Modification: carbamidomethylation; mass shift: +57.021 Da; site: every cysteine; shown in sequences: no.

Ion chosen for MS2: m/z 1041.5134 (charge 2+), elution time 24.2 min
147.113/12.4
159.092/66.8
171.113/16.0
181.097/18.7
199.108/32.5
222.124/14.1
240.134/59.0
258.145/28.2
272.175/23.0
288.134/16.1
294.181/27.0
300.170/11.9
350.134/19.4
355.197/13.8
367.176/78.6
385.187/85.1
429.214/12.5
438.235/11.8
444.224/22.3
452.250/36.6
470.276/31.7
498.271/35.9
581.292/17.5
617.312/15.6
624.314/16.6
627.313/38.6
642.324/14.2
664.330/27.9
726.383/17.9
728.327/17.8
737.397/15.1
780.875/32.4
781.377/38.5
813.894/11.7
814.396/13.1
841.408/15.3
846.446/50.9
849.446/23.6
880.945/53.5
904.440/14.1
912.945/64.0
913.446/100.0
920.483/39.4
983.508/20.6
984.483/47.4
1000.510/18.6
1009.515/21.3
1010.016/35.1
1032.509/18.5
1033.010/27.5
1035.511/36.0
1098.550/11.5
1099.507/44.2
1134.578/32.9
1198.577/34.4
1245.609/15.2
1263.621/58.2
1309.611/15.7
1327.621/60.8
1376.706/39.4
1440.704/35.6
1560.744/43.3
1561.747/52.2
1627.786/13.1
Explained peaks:
913.45  y8
385.19  internal PTW
367.18  internal PTW-18
159.09  W immonium
912.95  y16^2+
1327.62  y12
240.13  b2-18
1263.62  y12-64
880.95  y16-64^2+
984.48  y9
1099.51  y10
920.48  y9-64
1376.71  y13-64
627.31  internal PTWIE
452.25  y4
1035.51  y10-64
498.27  internal PTWI
1440.70  y13
1010.02  precursor-64^2+ isotope
1198.58  y11
1134.58  y11-64
199.11  internal PT
258.15  b2
664.33  y6-64
1033.01  precursor-17^2+
294.18  y2
849.45  y8-64
272.18  internal WI-28
1009.52  precursor-64^2+
181.10  internal PT-18
1032.51  precursor-18^2+
726.38  internal PTWIEV
728.33  y6
581.29  y5
624.31  b5-18
288.13  internal TW
171.11  internal PT-28
1309.61  y12-18
737.40  b6-18
642.32  b5
355.20  b3
814.40  y14^2+ isotope
429.21  internal WIE
147.11  y1
300.17  internal WI
438.24  b4-18
813.89  y14^2+
1098.55  b9
Sequence: EKPTWIEVDAGKM(ox)EGTFK
Chance of being right: 99%
Elemental formula: C93H144N22O30S; Monoisotopic mass: 2081.0139 Da; Precursor mass error: -0.8 ppm; Cleavages seen: 14 of 17; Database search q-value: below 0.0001; Source protein: Small ribosomal subunit protein uS4 (rpsD, B6EPU8); Protein positions: 166-183; Protein's organism: Aliivibrio salmonicida

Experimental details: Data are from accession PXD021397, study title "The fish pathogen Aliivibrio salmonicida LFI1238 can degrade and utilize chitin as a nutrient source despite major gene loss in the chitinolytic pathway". The material is from Aliivibrio salmonicida LFI1238. Cultures in minimal medium with 1% beta-chitin harvested at mid-exponential phase; supernatant, pellet and chitin-bound fractions; BugBuster lysis, TCA precipitation, short SDS-gel cleanup, in-gel trypsin digestion, C18 ZipTip; label-free LC-MS/MS on Q Exactive. Sample details: strain: LFI1238; medium: minimal medium with 1% beta-chitin as sole carbon source; time: mid-exponential phase. Digestion enzyme: trypsin. Instrument: Q Exactive, HCD.